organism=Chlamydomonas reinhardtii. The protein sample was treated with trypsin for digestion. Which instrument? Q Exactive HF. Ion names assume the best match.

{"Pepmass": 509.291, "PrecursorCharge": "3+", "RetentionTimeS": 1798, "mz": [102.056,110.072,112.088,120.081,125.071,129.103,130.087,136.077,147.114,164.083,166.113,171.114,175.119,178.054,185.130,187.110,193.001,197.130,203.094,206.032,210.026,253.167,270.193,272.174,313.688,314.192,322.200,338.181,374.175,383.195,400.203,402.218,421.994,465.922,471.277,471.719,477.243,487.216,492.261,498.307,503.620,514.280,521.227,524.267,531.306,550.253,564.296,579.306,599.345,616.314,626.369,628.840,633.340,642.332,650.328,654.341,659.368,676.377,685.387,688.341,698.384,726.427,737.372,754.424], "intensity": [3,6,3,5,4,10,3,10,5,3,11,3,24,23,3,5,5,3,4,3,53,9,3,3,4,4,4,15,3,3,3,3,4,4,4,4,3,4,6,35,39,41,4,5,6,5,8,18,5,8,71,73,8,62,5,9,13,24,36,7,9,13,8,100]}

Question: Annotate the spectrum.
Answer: y1 = 175.119; y2^2+ = 166.113; y4 = 531.306; y5 = 659.368; y9^2+ = 579.306; y10^2+ = 628.840; b2 = 270.193; b4 = 498.307; b5 = 626.369; b5^2+ = 313.688; b6 = 754.424; b11^2+ = 676.377; y2-NH3 = 314.192; y4-NH3 = 514.280; y5-NH3 = 642.332; y11-NH3^2+ = 698.384; b2-NH3 = 253.167; a6 = 726.427; precursor-NH3^3+ = 503.620; imm E = 102.056; imm R-NH3 = 112.088

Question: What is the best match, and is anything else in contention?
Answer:
1. LRVEQQIQAERR (prob. 0.99)

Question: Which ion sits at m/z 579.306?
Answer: Assignment for m/z 579.306: y9^2+, i.e. the last 9 residues (EQQIQAERR), charge 2+.